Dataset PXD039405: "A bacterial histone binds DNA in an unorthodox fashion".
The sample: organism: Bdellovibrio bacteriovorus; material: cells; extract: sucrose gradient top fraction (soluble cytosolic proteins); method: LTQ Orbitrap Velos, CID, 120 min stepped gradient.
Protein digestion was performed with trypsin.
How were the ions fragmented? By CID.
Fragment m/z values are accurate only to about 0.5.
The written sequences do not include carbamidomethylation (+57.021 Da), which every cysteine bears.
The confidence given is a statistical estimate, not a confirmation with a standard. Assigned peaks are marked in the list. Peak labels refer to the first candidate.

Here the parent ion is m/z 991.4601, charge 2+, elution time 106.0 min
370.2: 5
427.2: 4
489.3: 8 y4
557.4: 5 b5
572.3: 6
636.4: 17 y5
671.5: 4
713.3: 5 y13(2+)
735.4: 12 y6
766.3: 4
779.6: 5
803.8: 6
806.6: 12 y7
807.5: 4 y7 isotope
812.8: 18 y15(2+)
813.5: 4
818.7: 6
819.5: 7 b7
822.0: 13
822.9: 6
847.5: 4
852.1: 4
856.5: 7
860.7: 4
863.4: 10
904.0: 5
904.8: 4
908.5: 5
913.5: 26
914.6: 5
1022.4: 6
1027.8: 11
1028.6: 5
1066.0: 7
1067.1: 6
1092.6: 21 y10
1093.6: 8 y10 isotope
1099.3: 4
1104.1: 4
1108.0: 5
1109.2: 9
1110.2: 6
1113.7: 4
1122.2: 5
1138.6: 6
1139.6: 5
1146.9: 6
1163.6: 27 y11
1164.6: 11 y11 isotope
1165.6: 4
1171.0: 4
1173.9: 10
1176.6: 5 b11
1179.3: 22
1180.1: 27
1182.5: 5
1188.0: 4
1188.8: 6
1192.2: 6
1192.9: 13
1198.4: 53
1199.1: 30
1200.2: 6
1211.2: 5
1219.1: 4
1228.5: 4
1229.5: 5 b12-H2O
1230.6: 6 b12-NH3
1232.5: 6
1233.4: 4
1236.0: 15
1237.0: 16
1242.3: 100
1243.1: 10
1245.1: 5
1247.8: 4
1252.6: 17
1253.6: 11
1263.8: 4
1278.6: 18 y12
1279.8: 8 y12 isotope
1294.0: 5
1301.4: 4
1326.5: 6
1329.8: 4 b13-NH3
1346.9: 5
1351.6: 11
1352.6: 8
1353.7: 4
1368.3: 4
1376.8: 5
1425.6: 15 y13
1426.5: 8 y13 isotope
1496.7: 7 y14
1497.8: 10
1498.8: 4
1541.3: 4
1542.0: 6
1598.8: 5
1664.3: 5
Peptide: IIMQAFDADGNAVM(+15.99)NEAR
Confidence: 99%
Close rivals: none found
Modified residues: oxidation on M14 | Calculated monoisotopic mass: 1980.9033 Da | Backbone bonds with an ion: 10 of 17 | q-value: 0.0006 | From protein: Lipoprotein (B9G79_09185, A0A1Z3N8E2) | Protein positions: 134-151 | Organism: Bdellovibrio bacteriovorus | Measured neutral mass: 1980.906 Da